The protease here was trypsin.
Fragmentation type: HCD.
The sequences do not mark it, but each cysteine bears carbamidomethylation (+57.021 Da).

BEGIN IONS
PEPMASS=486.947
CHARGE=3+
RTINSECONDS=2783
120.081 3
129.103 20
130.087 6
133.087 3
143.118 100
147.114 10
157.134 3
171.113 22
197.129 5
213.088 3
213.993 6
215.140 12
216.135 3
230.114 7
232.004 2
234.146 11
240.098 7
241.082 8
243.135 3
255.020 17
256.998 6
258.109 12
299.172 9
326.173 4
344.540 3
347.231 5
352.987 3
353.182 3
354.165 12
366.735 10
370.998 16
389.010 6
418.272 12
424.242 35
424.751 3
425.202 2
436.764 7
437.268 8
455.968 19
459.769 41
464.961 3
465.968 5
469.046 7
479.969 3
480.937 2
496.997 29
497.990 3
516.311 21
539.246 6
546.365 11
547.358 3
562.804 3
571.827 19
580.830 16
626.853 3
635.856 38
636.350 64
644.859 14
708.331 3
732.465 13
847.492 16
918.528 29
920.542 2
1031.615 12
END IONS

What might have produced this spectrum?
1. GIQEIADSVKALSK: firm, 99%

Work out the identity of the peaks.
147.11 is y(1) +K | 234.15 is y(2) +S | 347.23 is y(3) +L | 418.27 is y(4) +A | 546.37 is y(5) +K | 732.47 is y(7) +SV | 366.74 is y(7)++ | 847.49 is y(8) +D | 918.53 is y(9) +A | 459.77 is y(9)++ | 1031.62 is y(10) +I | 516.31 is y(10)++ | 580.83 is y(11)++ +E | 644.86 is y(12)++ +Q | 171.11 is b(2) +GI | 299.17 is b(3) +Q | 129.10 is y(1)-H2O | 130.09 is y(1)-NH3 | 216.14 is y(2)-H2O | 571.83 is y(11)-H2O++ | 635.86 is y(12)-H2O++ | 636.35 is y(12)-NH3++ | 143.12 is a(2) | 480.94 is precursor-H2O+++ | 215.14 is int EI-CO | 230.11 is int QE-CO | 240.10 is int QE-H2O | 243.14 is int EI | 258.11 is int QE